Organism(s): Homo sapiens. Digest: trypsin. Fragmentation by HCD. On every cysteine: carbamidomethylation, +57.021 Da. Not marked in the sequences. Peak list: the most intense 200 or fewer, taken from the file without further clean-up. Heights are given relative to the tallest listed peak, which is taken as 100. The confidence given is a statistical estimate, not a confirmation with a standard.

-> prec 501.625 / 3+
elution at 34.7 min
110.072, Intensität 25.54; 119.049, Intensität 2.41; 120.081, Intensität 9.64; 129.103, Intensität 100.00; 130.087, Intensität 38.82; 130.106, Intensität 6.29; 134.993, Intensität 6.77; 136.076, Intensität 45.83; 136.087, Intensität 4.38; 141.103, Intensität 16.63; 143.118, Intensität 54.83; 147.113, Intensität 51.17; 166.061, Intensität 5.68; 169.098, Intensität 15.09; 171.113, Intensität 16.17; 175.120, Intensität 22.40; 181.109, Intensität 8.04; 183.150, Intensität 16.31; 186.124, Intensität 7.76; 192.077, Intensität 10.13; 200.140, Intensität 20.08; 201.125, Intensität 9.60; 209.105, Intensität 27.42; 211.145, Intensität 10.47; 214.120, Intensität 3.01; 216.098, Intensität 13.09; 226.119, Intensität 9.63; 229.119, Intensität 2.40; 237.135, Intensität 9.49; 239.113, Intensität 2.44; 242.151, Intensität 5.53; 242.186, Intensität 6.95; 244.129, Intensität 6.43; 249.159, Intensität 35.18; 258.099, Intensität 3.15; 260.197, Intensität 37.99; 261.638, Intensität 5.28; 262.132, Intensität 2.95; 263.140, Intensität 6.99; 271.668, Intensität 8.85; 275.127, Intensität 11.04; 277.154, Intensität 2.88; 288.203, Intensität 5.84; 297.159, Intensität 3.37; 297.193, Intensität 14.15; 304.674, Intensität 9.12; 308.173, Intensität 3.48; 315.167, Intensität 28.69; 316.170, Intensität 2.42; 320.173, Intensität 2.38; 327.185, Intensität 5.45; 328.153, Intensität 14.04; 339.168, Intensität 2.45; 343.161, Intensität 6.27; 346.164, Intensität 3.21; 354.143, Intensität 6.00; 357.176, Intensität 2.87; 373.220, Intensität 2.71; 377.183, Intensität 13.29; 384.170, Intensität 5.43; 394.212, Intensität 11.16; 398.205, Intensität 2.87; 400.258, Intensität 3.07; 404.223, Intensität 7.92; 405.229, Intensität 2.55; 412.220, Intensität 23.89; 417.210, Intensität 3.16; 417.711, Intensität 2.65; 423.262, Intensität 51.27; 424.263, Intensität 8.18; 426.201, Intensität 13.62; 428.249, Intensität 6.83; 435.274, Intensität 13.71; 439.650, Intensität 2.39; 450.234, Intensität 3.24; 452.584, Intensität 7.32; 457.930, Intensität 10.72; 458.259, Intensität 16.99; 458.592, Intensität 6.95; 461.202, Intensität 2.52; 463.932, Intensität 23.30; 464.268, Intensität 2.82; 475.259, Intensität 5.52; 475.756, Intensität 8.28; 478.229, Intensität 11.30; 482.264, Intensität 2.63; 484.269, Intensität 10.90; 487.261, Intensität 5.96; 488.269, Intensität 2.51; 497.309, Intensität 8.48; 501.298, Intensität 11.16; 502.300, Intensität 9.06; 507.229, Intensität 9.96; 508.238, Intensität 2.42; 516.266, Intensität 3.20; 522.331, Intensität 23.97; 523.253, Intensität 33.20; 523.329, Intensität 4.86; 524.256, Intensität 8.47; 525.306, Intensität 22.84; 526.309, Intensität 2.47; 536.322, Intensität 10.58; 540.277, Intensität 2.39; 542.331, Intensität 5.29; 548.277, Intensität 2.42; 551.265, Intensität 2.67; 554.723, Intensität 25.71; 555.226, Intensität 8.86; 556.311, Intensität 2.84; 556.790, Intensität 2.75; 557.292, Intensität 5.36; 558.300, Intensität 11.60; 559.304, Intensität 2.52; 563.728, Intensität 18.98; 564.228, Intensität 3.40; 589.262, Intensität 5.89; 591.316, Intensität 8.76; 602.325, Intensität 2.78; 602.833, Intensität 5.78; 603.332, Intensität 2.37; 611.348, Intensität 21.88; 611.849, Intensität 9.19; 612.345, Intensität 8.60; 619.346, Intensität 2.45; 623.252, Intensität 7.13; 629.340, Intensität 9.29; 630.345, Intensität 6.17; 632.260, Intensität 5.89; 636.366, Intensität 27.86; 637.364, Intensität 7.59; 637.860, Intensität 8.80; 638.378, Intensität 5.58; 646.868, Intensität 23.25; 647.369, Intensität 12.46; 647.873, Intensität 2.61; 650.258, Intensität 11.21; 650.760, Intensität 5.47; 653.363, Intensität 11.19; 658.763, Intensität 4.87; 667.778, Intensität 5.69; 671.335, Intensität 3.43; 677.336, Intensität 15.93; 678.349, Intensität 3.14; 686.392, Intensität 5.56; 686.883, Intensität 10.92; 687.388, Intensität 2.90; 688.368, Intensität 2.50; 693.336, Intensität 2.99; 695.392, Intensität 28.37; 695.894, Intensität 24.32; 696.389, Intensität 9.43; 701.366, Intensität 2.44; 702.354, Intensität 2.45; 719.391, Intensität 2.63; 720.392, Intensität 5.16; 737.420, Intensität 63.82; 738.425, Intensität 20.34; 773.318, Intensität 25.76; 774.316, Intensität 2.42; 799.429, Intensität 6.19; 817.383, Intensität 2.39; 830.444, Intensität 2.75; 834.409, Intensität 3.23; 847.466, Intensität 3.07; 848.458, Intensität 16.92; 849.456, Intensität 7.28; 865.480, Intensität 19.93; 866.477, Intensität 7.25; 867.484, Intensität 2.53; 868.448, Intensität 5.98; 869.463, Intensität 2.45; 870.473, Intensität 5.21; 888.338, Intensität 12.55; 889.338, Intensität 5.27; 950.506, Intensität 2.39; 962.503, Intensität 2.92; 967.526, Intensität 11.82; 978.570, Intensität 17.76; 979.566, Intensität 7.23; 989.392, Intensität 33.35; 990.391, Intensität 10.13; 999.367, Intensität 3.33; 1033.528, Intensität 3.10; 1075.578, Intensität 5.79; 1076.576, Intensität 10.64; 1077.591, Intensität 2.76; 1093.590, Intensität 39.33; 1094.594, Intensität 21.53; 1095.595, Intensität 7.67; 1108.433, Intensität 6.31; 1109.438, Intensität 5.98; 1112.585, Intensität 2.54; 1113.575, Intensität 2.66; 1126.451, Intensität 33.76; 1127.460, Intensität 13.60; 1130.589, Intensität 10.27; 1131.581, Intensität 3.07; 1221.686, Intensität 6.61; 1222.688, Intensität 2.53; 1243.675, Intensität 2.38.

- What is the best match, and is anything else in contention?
  1) LPAKDIQTNVYIK, confident, 99%

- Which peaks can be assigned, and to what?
  129.103 y1-H2O; 130.087 y1-NH3; 130.106 y1-H2O M+1; 136.076 imm(Y); 147.113 y1; 183.150 a2; 211.145 b2; 242.186 y2-H2O; 260.197 y2; 297.193 internal-PAK; 315.167 internal-AKD; 316.170 internal-AKD M+1; 357.176 internal-DIQ; 377.183 internal-NVY; 412.220 internal-PAKD; 423.262 y3; 424.263 y3 M+1; 428.249 internal-AKDI; 463.932 y12(3+); 464.268 y12(3+) M+1; 478.229 internal-TNVY; 482.264 b9-H2O(2+); 497.309 a5; 522.331 y4; 525.306 b5; 526.309 b5 M+1; 602.833 y10-NH3(2+); 603.332 y10-NH3(2+) M+1; 611.348 y10(2+); 611.849 y10(2+) M+1; 612.345 y10(2+) M+2; 619.346 y5-NH3; 637.860 y11-H2O(2+); 646.868 y11(2+); 647.369 y11(2+) M+1; 647.873 y11(2+) M+2; 653.363 internal-PAKDIQ; 686.392 y12-H2O(2+); 686.883 y12-NH3(2+); 687.388 y12-NH3(2+) M+1; 695.392 y12(2+); 695.894 y12(2+) M+1; 696.389 y12(2+) M+2; 720.392 y6-NH3; 737.420 y6; 738.425 y6 M+1; 847.466 y7-H2O; 848.458 y7-NH3; 849.456 y7-NH3 M+1; 865.480 y7; 866.477 y7 M+1; 867.484 y7 M+2; 978.570 y8; 979.566 y8 M+1; 1075.578 y9-H2O; 1093.590 y9; 1094.594 y9 M+1; 1095.595 y9 M+2; 1221.686 y10; 1222.688 y10 M+1; 1243.675 b11